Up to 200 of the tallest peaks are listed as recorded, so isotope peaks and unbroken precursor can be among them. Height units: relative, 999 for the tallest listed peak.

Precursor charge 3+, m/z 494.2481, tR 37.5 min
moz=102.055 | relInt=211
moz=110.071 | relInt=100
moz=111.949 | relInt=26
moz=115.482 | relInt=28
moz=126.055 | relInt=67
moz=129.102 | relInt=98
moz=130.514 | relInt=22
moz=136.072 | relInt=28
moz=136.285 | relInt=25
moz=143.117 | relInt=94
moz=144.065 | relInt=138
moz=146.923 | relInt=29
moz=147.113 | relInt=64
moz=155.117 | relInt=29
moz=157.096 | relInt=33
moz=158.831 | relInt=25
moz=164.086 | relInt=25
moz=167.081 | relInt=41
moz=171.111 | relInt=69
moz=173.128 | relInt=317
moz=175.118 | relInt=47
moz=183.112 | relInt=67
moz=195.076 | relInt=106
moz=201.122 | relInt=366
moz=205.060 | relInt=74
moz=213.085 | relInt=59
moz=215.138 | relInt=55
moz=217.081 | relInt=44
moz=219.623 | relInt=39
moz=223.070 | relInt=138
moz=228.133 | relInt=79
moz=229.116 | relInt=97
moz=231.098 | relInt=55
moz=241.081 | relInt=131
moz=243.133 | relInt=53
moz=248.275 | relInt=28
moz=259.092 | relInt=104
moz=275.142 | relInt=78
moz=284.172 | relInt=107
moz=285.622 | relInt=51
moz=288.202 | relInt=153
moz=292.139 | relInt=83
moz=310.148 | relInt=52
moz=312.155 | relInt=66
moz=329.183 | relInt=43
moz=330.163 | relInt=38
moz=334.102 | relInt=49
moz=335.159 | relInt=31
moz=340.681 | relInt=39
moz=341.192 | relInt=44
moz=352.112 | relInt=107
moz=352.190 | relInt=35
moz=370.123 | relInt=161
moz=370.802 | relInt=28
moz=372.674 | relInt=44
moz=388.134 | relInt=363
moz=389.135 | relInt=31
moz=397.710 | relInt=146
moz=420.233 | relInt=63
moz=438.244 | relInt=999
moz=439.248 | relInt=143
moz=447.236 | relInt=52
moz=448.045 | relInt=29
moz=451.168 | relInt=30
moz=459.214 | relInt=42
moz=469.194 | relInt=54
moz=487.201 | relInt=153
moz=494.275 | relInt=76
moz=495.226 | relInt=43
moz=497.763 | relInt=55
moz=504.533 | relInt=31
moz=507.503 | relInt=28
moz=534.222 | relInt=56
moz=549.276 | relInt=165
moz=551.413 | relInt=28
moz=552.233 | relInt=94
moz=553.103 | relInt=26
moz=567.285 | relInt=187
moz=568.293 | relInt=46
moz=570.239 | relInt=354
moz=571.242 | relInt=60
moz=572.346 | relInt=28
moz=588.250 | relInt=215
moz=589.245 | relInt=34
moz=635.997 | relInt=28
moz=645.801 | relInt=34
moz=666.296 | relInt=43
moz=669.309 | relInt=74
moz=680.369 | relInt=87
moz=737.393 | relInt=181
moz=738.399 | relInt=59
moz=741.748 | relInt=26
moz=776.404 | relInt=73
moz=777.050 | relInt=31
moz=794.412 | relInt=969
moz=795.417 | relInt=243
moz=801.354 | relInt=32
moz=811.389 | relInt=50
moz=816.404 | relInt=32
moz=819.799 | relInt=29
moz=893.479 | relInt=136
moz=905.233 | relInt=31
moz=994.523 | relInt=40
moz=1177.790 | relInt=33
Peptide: [+42.0106]-ESEVTVGGLEPGHK (prob. 99%)
Elemental formula: C63H101N17O24
Explained intensity: 77%
Order taken from the database: E1-S2
Fragment ions:
- 102.055: Imm-E
- 110.071: Imm-H
- 129.102: y1-18
- 143.117: internal GL-28
- 144.065: a1
- 147.113: y1
- 157.096: internal VG
- 171.111: internal GL
- 173.128: internal VT-28
- 183.112: internal VT-18
- 201.122: internal VT
- 215.138: internal LE-28
- 217.081: internal SE
- 219.623: y4^2+
- 228.133: internal GGL
- 229.116: internal EV
- 231.098: a2
- 241.081: b2-18
- 243.133: internal LE
- 259.092: b2
- 275.142: y5-18^2+
- 284.172: y2
- 292.139: internal PGH
- 312.155: internal EVT-18
- 330.163: internal EVT
- 341.192: y3
- 370.123: b3-18
- 388.134: b3
- 389.135: b3 isotope
- 397.710: y8^2+
- 420.233: y4-18
- 438.244: y4
- 439.248: y4 isotope
- 469.194: b4-18
- 487.201: b4
- 497.763: y10^2+
- 549.276: y5-18
- 567.285: y5
- 568.293: y5 isotope
- 570.239: b5-18
- 571.242: b5-18 isotope
- 588.250: b5
- 669.309: b6-18
- 680.369: y6
- 737.393: y7
- 738.399: y7 isotope
- 776.404: y8-18
- 794.412: y8
- 795.417: y8 isotope
- 801.354: b8
- 893.479: y9
- 994.523: y10

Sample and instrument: This sample is of Homo sapiens origin. The peptides come from proteins digested with trypsin. How were the ions fragmented? By HCD.